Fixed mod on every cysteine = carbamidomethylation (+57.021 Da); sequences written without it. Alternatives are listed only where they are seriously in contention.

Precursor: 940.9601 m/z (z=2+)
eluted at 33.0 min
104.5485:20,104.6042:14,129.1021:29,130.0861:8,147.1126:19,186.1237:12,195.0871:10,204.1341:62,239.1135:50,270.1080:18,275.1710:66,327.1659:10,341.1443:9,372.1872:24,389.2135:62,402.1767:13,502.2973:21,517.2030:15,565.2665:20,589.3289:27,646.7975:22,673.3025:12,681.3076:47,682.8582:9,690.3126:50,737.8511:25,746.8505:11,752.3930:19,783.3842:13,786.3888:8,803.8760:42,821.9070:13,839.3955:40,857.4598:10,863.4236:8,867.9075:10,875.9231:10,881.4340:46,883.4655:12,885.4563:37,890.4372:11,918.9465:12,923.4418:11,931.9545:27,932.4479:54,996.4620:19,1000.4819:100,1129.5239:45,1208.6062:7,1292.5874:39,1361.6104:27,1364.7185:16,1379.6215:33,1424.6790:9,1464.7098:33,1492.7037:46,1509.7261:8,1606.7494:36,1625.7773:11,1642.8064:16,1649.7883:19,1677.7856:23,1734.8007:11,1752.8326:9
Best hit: THYDRLVDEYSLNAGK
Match probability: 99%
Modifications: none | Elemental formula: C82H125N23O28 | Error: -0.4 ppm | Explained intensity: 90% | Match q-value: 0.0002 | From protein: Hexokinase-1 (HK1, P19367) | Protein's organism: Homo sapiens | Neutral mass: 1879.906 Da | Stretches of unproven order: none
Interpreted peaks: {"y1": 147.1126, "y2": 204.1341, "y3": 275.1710, "y4": 389.2135, "y5": 502.2973, "y6": 589.3289, "y7": 752.3930, "y8": 881.4340, "y9": 996.4620, "y11": 1208.6062, "y12": 1364.7185, "y12++": 682.8582, "y14": 1642.8064, "y14++": 821.9070, "y15++": 890.4372, "b2": 239.1135, "b3": 402.1767, "b4": 517.2030, "b5": 673.3025, "b6": 786.3888, "b7": 885.4563, "b8": 1000.4819, "b9": 1129.5239, "b9++": 565.2665, "b10": 1292.5874, "b10++": 646.7975, "b11": 1379.6215, "b11++": 690.3126, "b12": 1492.7037, "b12++": 746.8505, "b13": 1606.7494, "b13++": 803.8760, "b14": 1677.7856, "b14++": 839.3955, "b15": 1734.8007, "b15++": 867.9075, "y1-H2O": 129.1021, "y1-NH3": 130.0861, "y2-H2O": 186.1237, "y4-NH3": 372.1872, "y8-H2O": 863.4236, "y14-NH3": 1625.7773, "b11-H2O": 1361.6104, "b11-H2O++": 681.3076, "b12-H2O++": 737.8511, "a7": 857.4598, "a12": 1464.7098, "a14": 1649.7883, "precursor-H2O++": 931.9545, "precursor-NH3++": 932.4479}

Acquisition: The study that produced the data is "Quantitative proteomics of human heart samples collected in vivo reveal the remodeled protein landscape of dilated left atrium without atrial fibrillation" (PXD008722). The analysed material came from Homo sapiens. Conditions of this sample: material: right atrium biopsy; clinical group: mitral valve regurgitation; fraction: 11. Enzymatic digestion was performed using trypsin. MS instrument: Q Exactive | fragmentation: HCD.